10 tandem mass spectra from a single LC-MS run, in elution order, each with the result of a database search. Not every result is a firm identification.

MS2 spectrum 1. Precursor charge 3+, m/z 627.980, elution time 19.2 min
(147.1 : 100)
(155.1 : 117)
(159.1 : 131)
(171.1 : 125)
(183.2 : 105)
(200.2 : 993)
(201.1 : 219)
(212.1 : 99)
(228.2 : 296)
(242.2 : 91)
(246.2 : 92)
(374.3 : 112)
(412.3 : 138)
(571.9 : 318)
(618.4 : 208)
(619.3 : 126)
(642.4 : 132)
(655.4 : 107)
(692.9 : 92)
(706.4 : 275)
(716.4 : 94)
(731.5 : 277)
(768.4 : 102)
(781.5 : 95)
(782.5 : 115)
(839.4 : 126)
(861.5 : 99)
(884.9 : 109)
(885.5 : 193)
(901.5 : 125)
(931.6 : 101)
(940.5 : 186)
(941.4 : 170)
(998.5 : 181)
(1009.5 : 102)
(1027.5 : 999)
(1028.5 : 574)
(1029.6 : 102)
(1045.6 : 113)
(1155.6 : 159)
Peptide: IGAEQDISSSYIEDARK
Assignment confidence: fairly high, 90%
Cleavages seen: 9 of 16; Measured neutral mass: 1880.918 Da
Matched peaks:
(147.1 : 100) "y1"
(155.1 : 117) "?"
(159.1 : 131) "?"
(171.1 : 125) "b2"
(183.2 : 105) "?"
(200.2 : 993) "?"
(201.1 : 219) "?"
(212.1 : 99) "?"
(228.2 : 296) "?"
(242.2 : 91) "b3"
(246.2 : 92) "?"
(374.3 : 112) "y3"
(412.3 : 138) "?"
(571.9 : 318) "?"
(618.4 : 208) "y5"
(619.3 : 126) "?"
(642.4 : 132) "?"
(655.4 : 107) "?"
(692.9 : 92) "?"
(706.4 : 275) "?"
(716.4 : 94) "?"
(731.5 : 277) "y6"
(768.4 : 102) "?"
(781.5 : 95) "b15-H2O++"
(782.5 : 115) "?"
(839.4 : 126) "?"
(861.5 : 99) "?"
(884.9 : 109) "y16++"
(885.5 : 193) "?"
(901.5 : 125) "b9"
(931.6 : 101) "?"
(940.5 : 186) "?"
(941.4 : 170) "?"
(998.5 : 181) "?"
(1009.5 : 102) "?"
(1027.5 : 999) "?"
(1028.5 : 574) "?"
(1029.6 : 102) "?"
(1045.6 : 113) "?"
(1155.6 : 159) "y10"

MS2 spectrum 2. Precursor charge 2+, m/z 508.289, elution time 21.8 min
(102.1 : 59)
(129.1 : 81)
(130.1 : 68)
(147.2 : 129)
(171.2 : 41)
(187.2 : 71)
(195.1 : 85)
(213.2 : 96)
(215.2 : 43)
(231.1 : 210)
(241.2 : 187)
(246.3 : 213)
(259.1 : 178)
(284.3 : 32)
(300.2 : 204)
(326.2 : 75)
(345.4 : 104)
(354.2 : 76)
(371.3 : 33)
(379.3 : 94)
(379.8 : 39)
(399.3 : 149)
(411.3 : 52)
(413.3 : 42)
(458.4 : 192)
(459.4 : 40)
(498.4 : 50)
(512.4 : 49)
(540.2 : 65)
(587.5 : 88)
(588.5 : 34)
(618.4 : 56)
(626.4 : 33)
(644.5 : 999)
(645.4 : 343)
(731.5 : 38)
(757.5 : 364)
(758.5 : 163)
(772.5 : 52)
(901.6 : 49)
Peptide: EEIGELVVK
Assignment confidence: high, 99%
Cleavages seen: 7 of 8; Measured neutral mass: 1014.563 Da
Matched peaks:
(102.1 : 59) "a1"
(129.1 : 81) "y1-H2O"
(130.1 : 68) "?"
(147.2 : 129) "y1"
(171.2 : 41) "?"
(187.2 : 71) "?"
(195.1 : 85) "?"
(213.2 : 96) "?"
(215.2 : 43) "?"
(231.1 : 210) "a2"
(241.2 : 187) "b2-H2O"
(246.3 : 213) "y2"
(259.1 : 178) "b2"
(284.3 : 32) "?"
(300.2 : 204) "?"
(326.2 : 75) "?"
(345.4 : 104) "y3"
(354.2 : 76) "b3-H2O"
(371.3 : 33) "?"
(379.3 : 94) "y7++"
(379.8 : 39) "?"
(399.3 : 149) "?"
(411.3 : 52) "b4-H2O"
(413.3 : 42) "?"
(458.4 : 192) "y4"
(459.4 : 40) "y4 iso1"
(498.4 : 50) "?"
(512.4 : 49) "?"
(540.2 : 65) "b5-H2O"
(587.5 : 88) "y5"
(588.5 : 34) "y5 iso1"
(618.4 : 56) "?"
(626.4 : 33) "y6-H2O"
(644.5 : 999) "y6"
(645.4 : 343) "y6 iso1"
(731.5 : 38) "?"
(757.5 : 364) "y7"
(758.5 : 163) "y7 iso1"
(772.5 : 52) "?"
(901.6 : 49) "?"

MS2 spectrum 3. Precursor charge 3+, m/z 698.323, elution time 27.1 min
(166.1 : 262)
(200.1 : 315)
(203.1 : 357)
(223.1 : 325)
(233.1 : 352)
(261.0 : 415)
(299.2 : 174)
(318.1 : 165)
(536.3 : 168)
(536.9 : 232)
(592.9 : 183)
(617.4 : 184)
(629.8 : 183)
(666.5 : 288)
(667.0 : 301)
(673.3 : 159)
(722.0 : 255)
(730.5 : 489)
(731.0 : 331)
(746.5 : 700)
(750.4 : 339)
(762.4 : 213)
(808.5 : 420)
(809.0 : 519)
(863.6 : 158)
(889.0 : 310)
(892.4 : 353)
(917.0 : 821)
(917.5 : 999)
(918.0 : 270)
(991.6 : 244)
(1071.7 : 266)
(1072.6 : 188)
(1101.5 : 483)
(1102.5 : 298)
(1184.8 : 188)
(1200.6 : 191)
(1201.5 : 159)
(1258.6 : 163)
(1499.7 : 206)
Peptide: ALEAHMDGFEVMPM(ox)AQATK
Assignment confidence: very low, 35%
Close rivals: ALEAHMDGFEVM(ox)PMAQATK - very low, 25%
Too few site-determining ions to place the modification firmly.
Measured neutral mass: 2091.947 Da
Matched peaks under the best match:
(166.1 : 262) "?"
(200.1 : 315) "?"
(203.1 : 357) "?"
(223.1 : 325) "?"
(233.1 : 352) "?"
(261.0 : 415) "?"
(299.2 : 174) "?"
(318.1 : 165) "?"
(536.3 : 168) "?"
(536.9 : 232) "?"
(592.9 : 183) "?"
(617.4 : 184) "?"
(629.8 : 183) "?"
(666.5 : 288) "b12++"
(667.0 : 301) "?"
(673.3 : 159) "?"
(722.0 : 255) "?"
(730.5 : 489) "?"
(731.0 : 331) "?"
(746.5 : 700) "?"
(750.4 : 339) "b7-H2O"
(762.4 : 213) "y7"
(808.5 : 420) "?"
(809.0 : 519) "?"
(863.6 : 158) "?"
(889.0 : 310) "?"
(892.4 : 353) "?"
(917.0 : 821) "?"
(917.5 : 999) "?"
(918.0 : 270) "?"
(991.6 : 244) "?"
(1071.7 : 266) "?"
(1072.6 : 188) "?"
(1101.5 : 483) "b10"
(1102.5 : 298) "b10 iso1"
(1184.8 : 188) "?"
(1200.6 : 191) "b11"
(1201.5 : 159) "b11 iso1"
(1258.6 : 163) "?"
(1499.7 : 206) "?"

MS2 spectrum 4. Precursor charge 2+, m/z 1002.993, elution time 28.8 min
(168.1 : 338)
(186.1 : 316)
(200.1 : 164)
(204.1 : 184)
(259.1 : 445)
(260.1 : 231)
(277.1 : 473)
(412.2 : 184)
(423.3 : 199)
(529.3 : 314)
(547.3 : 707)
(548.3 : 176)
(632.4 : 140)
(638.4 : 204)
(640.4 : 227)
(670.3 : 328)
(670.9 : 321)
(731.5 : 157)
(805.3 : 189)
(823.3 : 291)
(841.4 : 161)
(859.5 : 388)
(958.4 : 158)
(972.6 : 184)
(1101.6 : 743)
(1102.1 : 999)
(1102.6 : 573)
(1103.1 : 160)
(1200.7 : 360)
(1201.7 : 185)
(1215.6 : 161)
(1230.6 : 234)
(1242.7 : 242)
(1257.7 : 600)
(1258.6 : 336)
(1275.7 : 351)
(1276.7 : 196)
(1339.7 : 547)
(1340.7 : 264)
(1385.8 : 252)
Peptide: VAM(ox)TSNGAGPMIGGIDQLEK
Assignment confidence: fairly high, 90%
Cleavages seen: 6 of 19; Measured neutral mass: 2003.971 Da
Matched peaks:
(168.1 : 338) "?"
(186.1 : 316) "?"
(200.1 : 164) "?"
(204.1 : 184) "?"
(259.1 : 445) "?"
(260.1 : 231) "?"
(277.1 : 473) "?"
(412.2 : 184) "?"
(423.3 : 199) "?"
(529.3 : 314) "?"
(547.3 : 707) "?"
(548.3 : 176) "?"
(632.4 : 140) "y5"
(638.4 : 204) "?"
(640.4 : 227) "?"
(670.3 : 328) "?"
(670.9 : 321) "?"
(731.5 : 157) "b8-NH3"
(805.3 : 189) "b9"
(823.3 : 291) "?"
(841.4 : 161) "y8-H2O"
(859.5 : 388) "y8"
(958.4 : 158) "?"
(972.6 : 184) "y9"
(1101.6 : 743) "?"
(1102.1 : 999) "?"
(1102.6 : 573) "?"
(1103.1 : 160) "?"
(1200.7 : 360) "y11"
(1201.7 : 185) "y11 iso1"
(1215.6 : 161) "?"
(1230.6 : 234) "?"
(1242.7 : 242) "b14-H2O"
(1257.7 : 600) "y12"
(1258.6 : 336) "y12 iso1"
(1275.7 : 351) "?"
(1276.7 : 196) "?"
(1339.7 : 547) "?"
(1340.7 : 264) "?"
(1385.8 : 252) "y14"

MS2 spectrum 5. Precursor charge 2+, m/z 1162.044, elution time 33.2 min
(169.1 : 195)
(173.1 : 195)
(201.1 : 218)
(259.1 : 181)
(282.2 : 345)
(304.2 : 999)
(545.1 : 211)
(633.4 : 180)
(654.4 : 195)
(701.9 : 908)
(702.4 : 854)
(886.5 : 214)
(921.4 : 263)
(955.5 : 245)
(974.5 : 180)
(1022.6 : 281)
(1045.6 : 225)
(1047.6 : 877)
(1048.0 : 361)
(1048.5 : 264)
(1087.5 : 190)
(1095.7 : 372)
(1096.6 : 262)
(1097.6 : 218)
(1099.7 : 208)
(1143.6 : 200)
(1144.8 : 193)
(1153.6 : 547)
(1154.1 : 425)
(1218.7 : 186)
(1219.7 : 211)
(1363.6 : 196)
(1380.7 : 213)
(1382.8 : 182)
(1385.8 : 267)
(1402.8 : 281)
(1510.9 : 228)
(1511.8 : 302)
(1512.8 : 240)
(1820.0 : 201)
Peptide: NDQYWVDGQGVEPIRFDER
Assignment confidence: low, 60%
Measured neutral mass: 2322.073 Da
Matched peaks:
(169.1 : 195) "?"
(173.1 : 195) "?"
(201.1 : 218) "?"
(259.1 : 181) "?"
(282.2 : 345) "?"
(304.2 : 999) "y2"
(545.1 : 211) "?"
(633.4 : 180) "?"
(654.4 : 195) "?"
(701.9 : 908) "y12++"
(702.4 : 854) "?"
(886.5 : 214) "?"
(921.4 : 263) "b7"
(955.5 : 245) "?"
(974.5 : 180) "y16-H2O++"
(1022.6 : 281) "?"
(1045.6 : 225) "?"
(1047.6 : 877) "y17++"
(1048.0 : 361) "?"
(1048.5 : 264) "?"
(1087.5 : 190) "?"
(1095.7 : 372) "?"
(1096.6 : 262) "?"
(1097.6 : 218) "?"
(1099.7 : 208) "?"
(1143.6 : 200) "y9-NH3"
(1144.8 : 193) "?"
(1153.6 : 547) "?"
(1154.1 : 425) "?"
(1218.7 : 186) "?"
(1219.7 : 211) "?"
(1363.6 : 196) "a12"
(1380.7 : 213) "?"
(1382.8 : 182) "?"
(1385.8 : 267) "y12-NH3"
(1402.8 : 281) "y12"
(1510.9 : 228) "?"
(1511.8 : 302) "?"
(1512.8 : 240) "?"
(1820.0 : 201) "?"

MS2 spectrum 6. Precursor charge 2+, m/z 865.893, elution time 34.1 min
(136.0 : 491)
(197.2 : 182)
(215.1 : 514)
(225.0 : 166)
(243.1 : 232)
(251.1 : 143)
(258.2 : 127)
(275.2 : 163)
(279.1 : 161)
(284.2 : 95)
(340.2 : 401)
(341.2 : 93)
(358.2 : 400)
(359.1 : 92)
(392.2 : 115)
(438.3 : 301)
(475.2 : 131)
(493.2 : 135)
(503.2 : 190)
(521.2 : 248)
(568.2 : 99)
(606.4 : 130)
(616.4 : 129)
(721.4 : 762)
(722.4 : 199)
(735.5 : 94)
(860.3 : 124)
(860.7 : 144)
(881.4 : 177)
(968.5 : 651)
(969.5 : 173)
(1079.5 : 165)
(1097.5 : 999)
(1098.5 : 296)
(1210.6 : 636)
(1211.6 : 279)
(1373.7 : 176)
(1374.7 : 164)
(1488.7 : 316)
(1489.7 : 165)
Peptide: EIDYLESC(cam)PWYQK
Assignment confidence: high, 99%
Cleavages seen: 9 of 12; Measured neutral mass: 1729.771 Da
Matched peaks:
(136.0 : 491) "immonium Y"
(197.2 : 182) "?"
(215.1 : 514) "a2"
(225.0 : 166) "b2-H2O"
(243.1 : 232) "b2"
(251.1 : 143) "?"
(258.2 : 127) "y2-NH3"
(275.2 : 163) "y2"
(279.1 : 161) "?"
(284.2 : 95) "?"
(340.2 : 401) "b3-H2O"
(341.2 : 93) "?"
(358.2 : 400) "b3"
(359.1 : 92) "b3 iso1"
(392.2 : 115) "?"
(438.3 : 301) "y3"
(475.2 : 131) "?"
(493.2 : 135) "a4"
(503.2 : 190) "b4-H2O"
(521.2 : 248) "b4"
(568.2 : 99) "?"
(606.4 : 130) "a5 or y4-H2O"
(616.4 : 129) "b5-H2O"
(721.4 : 762) "y5"
(722.4 : 199) "y5 iso1"
(735.5 : 94) "?"
(860.3 : 124) "?"
(860.7 : 144) "?"
(881.4 : 177) "y6"
(968.5 : 651) "y7"
(969.5 : 173) "y7 iso1"
(1079.5 : 165) "y8-H2O or a9"
(1097.5 : 999) "y8"
(1098.5 : 296) "y8 iso1"
(1210.6 : 636) "y9"
(1211.6 : 279) "y9 iso1"
(1373.7 : 176) "y10"
(1374.7 : 164) "y10 iso1"
(1488.7 : 316) "y11"
(1489.7 : 165) "y11 iso1"

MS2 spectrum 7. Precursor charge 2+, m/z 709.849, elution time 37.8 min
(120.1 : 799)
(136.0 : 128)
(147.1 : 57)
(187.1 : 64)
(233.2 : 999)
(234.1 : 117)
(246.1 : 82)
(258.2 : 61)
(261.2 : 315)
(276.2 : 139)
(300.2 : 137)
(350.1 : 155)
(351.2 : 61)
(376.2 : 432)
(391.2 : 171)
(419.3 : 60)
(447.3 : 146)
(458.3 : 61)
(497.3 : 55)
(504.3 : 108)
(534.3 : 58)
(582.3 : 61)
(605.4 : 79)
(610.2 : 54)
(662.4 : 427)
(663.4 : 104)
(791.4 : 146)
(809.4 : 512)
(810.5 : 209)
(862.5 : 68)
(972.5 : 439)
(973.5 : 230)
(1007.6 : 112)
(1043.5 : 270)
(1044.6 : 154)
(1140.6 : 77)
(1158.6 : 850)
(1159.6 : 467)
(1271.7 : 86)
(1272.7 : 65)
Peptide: FLDAYFGTIDEK
Assignment confidence: high, 99%
Cleavages seen: 11 of 11; Measured neutral mass: 1417.683 Da
Matched peaks:
(120.1 : 799) "?"
(136.0 : 128) "immonium Y"
(147.1 : 57) "y1"
(187.1 : 64) "?"
(233.2 : 999) "a2"
(234.1 : 117) "?"
(246.1 : 82) "?"
(258.2 : 61) "y2-H2O"
(261.2 : 315) "b2"
(276.2 : 139) "y2"
(300.2 : 137) "?"
(350.1 : 155) "?"
(351.2 : 61) "?"
(376.2 : 432) "b3"
(391.2 : 171) "y3"
(419.3 : 60) "a4"
(447.3 : 146) "b4"
(458.3 : 61) "?"
(497.3 : 55) "?"
(504.3 : 108) "y4"
(534.3 : 58) "?"
(582.3 : 61) "a5"
(605.4 : 79) "y5"
(610.2 : 54) "b5"
(662.4 : 427) "y6"
(663.4 : 104) "y6 iso1"
(791.4 : 146) "y7-H2O"
(809.4 : 512) "y7"
(810.5 : 209) "y7 iso1"
(862.5 : 68) "?"
(972.5 : 439) "y8"
(973.5 : 230) "y8 iso1"
(1007.6 : 112) "?"
(1043.5 : 270) "y9"
(1044.6 : 154) "y9 iso1"
(1140.6 : 77) "y10-H2O"
(1158.6 : 850) "y10"
(1159.6 : 467) "y10 iso1"
(1271.7 : 86) "y11"
(1272.7 : 65) "?"

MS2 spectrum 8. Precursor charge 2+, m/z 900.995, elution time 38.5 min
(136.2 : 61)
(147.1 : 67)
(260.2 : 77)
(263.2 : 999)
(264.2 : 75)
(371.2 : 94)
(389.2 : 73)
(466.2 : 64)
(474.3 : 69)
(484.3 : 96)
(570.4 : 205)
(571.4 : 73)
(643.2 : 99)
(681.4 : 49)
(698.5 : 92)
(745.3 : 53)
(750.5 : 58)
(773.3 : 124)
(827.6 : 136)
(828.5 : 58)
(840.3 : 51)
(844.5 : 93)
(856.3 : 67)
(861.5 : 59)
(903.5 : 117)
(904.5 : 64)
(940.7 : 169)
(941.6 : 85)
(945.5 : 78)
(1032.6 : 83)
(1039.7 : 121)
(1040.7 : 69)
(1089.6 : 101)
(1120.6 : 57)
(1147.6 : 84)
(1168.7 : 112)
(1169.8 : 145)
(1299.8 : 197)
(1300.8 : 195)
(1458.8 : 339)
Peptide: ATESIMEVLEKPNVLK
Assignment confidence: high, 99%
Cleavages seen: 11 of 15; Measured neutral mass: 1799.975 Da
Matched peaks:
(136.2 : 61) "?"
(147.1 : 67) "y1"
(260.2 : 77) "y2"
(263.2 : 999) "?"
(264.2 : 75) "?"
(371.2 : 94) "b4-H2O"
(389.2 : 73) "b4"
(466.2 : 64) "?"
(474.3 : 69) "a5"
(484.3 : 96) "b5-H2O"
(570.4 : 205) "y5"
(571.4 : 73) "y5 iso1"
(643.2 : 99) "?"
(681.4 : 49) "y6-NH3"
(698.5 : 92) "y6"
(745.3 : 53) "b7-NH3"
(750.5 : 58) "y13++"
(773.3 : 124) "?"
(827.6 : 136) "y7"
(828.5 : 58) "y7 iso1"
(840.3 : 51) "?"
(844.5 : 93) "b8-NH3"
(856.3 : 67) "?"
(861.5 : 59) "b8"
(903.5 : 117) "?"
(904.5 : 64) "?"
(940.7 : 169) "y8"
(941.6 : 85) "y8 iso1"
(945.5 : 78) "?"
(1032.6 : 83) "?"
(1039.7 : 121) "y9"
(1040.7 : 69) "y9 iso1"
(1089.6 : 101) "?"
(1120.6 : 57) "?"
(1147.6 : 84) "?"
(1168.7 : 112) "y10"
(1169.8 : 145) "?"
(1299.8 : 197) "y11"
(1300.8 : 195) "y11 iso1"
(1458.8 : 339) "?"

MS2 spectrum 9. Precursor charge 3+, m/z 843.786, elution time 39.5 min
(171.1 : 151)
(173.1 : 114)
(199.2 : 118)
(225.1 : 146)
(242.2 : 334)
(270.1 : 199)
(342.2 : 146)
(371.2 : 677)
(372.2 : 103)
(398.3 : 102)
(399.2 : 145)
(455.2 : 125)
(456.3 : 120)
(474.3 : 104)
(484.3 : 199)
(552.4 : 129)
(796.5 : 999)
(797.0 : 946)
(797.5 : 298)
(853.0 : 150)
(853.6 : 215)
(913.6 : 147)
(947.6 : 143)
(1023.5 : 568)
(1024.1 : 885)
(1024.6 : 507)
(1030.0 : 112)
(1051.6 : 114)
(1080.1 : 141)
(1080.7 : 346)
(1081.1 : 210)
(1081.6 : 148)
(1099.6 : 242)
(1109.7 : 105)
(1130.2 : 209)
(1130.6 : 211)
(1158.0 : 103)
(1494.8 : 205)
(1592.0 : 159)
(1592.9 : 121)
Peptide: LQELPEDLPPGQLPHYIDVTVR
Assignment confidence: fairly high, 90%
Cleavages seen: 8 of 21; Measured neutral mass: 2528.336 Da
Matched peaks:
(171.1 : 151) "?"
(173.1 : 114) "?"
(199.2 : 118) "?"
(225.1 : 146) "b2-NH3"
(242.2 : 334) "b2"
(270.1 : 199) "?"
(342.2 : 146) "?"
(371.2 : 677) "b3"
(372.2 : 103) "b3 iso1"
(398.3 : 102) "?"
(399.2 : 145) "?"
(455.2 : 125) "?"
(456.3 : 120) "?"
(474.3 : 104) "y4"
(484.3 : 199) "b4"
(552.4 : 129) "?"
(796.5 : 999) "y14++"
(797.0 : 946) "?"
(797.5 : 298) "?"
(853.0 : 150) "y15++"
(853.6 : 215) "?"
(913.6 : 147) "?"
(947.6 : 143) "?"
(1023.5 : 568) "y18++"
(1024.1 : 885) "?"
(1024.6 : 507) "?"
(1030.0 : 112) "?"
(1051.6 : 114) "?"
(1080.1 : 141) "y19++"
(1080.7 : 346) "?"
(1081.1 : 210) "?"
(1081.6 : 148) "?"
(1099.6 : 242) "y9"
(1109.7 : 105) "?"
(1130.2 : 209) "?"
(1130.6 : 211) "?"
(1158.0 : 103) "?"
(1494.8 : 205) "y13"
(1592.0 : 159) "y14"
(1592.9 : 121) "y14 iso1"

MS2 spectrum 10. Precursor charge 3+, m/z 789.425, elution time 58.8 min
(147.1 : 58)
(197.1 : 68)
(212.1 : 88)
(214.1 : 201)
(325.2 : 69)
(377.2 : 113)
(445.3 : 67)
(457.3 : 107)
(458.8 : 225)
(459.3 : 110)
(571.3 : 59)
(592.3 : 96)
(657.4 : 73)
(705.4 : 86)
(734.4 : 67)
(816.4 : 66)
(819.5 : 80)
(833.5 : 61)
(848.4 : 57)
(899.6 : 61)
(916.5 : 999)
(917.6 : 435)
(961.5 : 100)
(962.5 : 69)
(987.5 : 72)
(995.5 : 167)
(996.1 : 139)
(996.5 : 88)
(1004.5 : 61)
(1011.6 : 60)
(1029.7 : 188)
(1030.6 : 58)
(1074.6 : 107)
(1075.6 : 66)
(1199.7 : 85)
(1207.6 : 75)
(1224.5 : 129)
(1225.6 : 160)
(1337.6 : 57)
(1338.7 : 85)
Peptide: VNYPPYVNGYGLLPNLFNAIK
Assignment confidence: high, 99%
Cleavages seen: 15 of 20; Measured neutral mass: 2365.253 Da
Matched peaks:
(147.1 : 58) "y1"
(197.1 : 68) "b2-NH3"
(212.1 : 88) "?"
(214.1 : 201) "b2"
(325.2 : 69) "?"
(377.2 : 113) "b3"
(445.3 : 67) "y4"
(457.3 : 107) "b4-NH3"
(458.8 : 225) "y8++"
(459.3 : 110) "?"
(571.3 : 59) "b5"
(592.3 : 96) "y5"
(657.4 : 73) "?"
(705.4 : 86) "y6"
(734.4 : 67) "b6"
(816.4 : 66) "b7-NH3"
(819.5 : 80) "y7"
(833.5 : 61) "b7"
(848.4 : 57) "?"
(899.6 : 61) "y8-NH3"
(916.5 : 999) "y8"
(917.6 : 435) "y8 iso1"
(961.5 : 100) "b17++"
(962.5 : 69) "?"
(987.5 : 72) "b9-NH3"
(995.5 : 167) "y18++"
(996.1 : 139) "?"
(996.5 : 88) "?"
(1004.5 : 61) "b9"
(1011.6 : 60) "y9-H2O"
(1029.7 : 188) "y9"
(1030.6 : 58) "y9 iso1"
(1074.6 : 107) "?"
(1075.6 : 66) "?"
(1199.7 : 85) "y11"
(1207.6 : 75) "b11-NH3"
(1224.5 : 129) "b11"
(1225.6 : 160) "?"
(1337.6 : 57) "b12"
(1338.7 : 85) "?"

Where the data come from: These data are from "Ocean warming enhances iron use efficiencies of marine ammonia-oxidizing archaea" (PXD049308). Species sampled: Nitrosopumilus maritimus SCM1. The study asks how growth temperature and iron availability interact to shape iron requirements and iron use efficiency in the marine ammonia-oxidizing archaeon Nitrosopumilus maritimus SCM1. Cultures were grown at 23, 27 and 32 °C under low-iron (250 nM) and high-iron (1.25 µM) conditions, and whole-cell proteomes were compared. Sample conditions: strain: SCM1; material: whole cells; medium: trace metal clean medium with 1 mM ammonia. The enzyme used for digestion was trypsin. These spectra were measured on Orbitrap Fusion. Fragment tolerance: 0.5 m/z.